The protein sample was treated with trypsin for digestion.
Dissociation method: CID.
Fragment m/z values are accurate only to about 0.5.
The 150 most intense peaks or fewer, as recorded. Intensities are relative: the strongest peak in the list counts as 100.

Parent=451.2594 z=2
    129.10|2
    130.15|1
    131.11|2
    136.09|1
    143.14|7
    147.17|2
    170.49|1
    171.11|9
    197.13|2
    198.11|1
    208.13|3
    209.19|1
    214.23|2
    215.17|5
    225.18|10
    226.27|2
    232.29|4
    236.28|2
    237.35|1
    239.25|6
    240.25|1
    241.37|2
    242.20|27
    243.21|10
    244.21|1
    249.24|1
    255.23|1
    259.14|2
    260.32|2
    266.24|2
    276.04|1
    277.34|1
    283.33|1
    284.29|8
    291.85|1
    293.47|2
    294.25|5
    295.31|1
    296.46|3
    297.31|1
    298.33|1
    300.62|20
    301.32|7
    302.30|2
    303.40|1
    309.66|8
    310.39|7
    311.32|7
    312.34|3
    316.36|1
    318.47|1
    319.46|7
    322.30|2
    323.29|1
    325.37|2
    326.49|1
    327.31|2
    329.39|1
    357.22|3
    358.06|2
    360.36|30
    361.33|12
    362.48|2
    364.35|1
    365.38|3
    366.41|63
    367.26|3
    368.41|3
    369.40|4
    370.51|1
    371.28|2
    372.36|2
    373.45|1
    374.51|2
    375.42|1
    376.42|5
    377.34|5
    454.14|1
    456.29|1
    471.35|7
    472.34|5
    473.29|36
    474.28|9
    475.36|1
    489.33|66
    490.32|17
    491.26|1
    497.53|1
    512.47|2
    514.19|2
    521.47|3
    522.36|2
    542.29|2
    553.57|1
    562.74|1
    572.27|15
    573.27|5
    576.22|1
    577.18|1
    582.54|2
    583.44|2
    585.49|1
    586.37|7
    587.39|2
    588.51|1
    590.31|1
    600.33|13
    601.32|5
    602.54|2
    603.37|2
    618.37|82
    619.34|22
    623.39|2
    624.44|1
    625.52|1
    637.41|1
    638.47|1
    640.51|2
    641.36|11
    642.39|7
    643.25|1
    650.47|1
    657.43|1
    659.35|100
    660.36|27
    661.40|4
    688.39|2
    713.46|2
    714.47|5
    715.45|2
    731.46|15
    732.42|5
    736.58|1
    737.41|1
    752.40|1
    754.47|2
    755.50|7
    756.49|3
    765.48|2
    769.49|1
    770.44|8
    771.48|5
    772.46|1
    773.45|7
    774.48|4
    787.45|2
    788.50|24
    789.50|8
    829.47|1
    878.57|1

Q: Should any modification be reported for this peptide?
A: No, nothing to report.

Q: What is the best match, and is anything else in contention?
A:
#1 LGLEEGRK [very high, 99%]

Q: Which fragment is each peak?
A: 618.37 y5+, 489.33 y4+, 366.41 y6++, 360.36 y3+, 788.50 y7+, 619.34 y5+ 13C, 490.32 y4+ 13C, 731.46 y6+, 600.33 y5-H2O+, 171.11 b2+, 770.44 y7-H2O+, 789.50 y7+ 13C, 284.29 b3+, 755.50 b7+, 143.14 a2+, 471.35 y4-H2O+, 732.42 y6+ 13C, 714.47 y6-NH3+, 756.49 b7+ 13C, 147.17 y1+, 715.45 y6-NH3+ 13C

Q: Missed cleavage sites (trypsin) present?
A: After R7; 1 in total.

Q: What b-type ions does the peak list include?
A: b2, b3 and b7.

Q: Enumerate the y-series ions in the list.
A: y1, y3, y4, y5, y6 and y7.